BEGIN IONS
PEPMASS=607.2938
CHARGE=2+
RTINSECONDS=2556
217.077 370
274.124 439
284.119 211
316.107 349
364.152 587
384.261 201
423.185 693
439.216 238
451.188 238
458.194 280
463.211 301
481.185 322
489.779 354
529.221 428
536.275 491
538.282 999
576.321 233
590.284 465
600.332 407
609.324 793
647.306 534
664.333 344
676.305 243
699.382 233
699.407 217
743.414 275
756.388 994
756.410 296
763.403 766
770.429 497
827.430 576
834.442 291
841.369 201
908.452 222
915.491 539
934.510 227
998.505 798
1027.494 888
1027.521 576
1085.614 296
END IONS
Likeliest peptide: GEEAAFAVYEK
Confidence: 99%
Mods: none
Intensity explained: 27%
Bond coverage: 6 of 10
Order not fixed by the main ion series: G1-E2, E3-A4, Y9-K11
Assignments: y3 439.216, b5 458.194, y4 538.282, y5 609.324, b7 676.305, y6 756.388, y7 827.430, y9 1027.521
Likely co-fragmented peptide: SEYAVQLM(+15.99)EK, charge 2, m/z 607.29; its peaks: y4 536.275, y5 664.333, y6 763.403, y7 834.442

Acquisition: The sample originates from Flavobacterium johnsoniae. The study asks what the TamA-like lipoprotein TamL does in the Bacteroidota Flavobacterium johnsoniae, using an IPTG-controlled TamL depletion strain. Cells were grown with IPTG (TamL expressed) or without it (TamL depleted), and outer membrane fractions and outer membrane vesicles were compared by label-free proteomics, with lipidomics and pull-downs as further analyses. Recorded for this sample: medium: CYE medium. The digestion used trypsin. The instrument was timsTOF Pro.